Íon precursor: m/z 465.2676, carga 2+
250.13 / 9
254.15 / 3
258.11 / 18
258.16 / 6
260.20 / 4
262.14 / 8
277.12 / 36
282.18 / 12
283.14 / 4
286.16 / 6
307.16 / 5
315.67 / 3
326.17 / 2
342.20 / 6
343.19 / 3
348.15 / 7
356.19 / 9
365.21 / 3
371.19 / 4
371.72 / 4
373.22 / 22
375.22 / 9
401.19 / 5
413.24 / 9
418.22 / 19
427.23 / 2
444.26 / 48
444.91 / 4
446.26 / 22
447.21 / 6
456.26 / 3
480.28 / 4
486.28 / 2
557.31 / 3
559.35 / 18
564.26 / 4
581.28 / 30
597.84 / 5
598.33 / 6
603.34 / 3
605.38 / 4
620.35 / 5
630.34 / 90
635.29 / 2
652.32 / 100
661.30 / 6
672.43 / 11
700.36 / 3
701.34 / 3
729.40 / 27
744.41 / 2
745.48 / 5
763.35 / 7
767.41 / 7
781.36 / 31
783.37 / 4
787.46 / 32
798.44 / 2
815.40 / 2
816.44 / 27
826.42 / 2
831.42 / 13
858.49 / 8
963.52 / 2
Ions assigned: 258.11 [b3], 262.14 [y2], 343.19 [a4], 371.19 [b4], 375.22 [y3], 446.26 [y4], 456.26 [precursor-H2O++], 559.35 [y5], 672.43 [y6], 787.46 [y7], 858.49 [y8]
ID: AADLIALDK - 0.99
Chemical formula: C41H72N10O14
Matched intensity: 17%
Backbone bonds with an ion: 7 of 8
Probably co-isolated: LSVWAPTR, 2+, precursor 465.26. Ions: 373.22 [y3], 444.26 [y4], 486.28 [b4], 557.31 [b5], 630.34 [y5], 729.40 [y6], 816.44 [y7]

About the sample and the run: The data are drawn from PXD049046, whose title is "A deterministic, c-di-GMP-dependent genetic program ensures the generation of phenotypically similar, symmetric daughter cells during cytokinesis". Organism of origin: Myxococcus xanthus. Recorded for this sample: material: cells; treatment: biotin 100 µM and cephalexin 35 µg/ml; time: 4 h; medium: 1% CTT liquid medium; extract: streptavidin enrichment of biotinylated proteins, on-bead tryptic digest. The protease used was trypsin. Peptides were fragmented with HCD and the spectra were recorded on Orbitrap Exploris 480.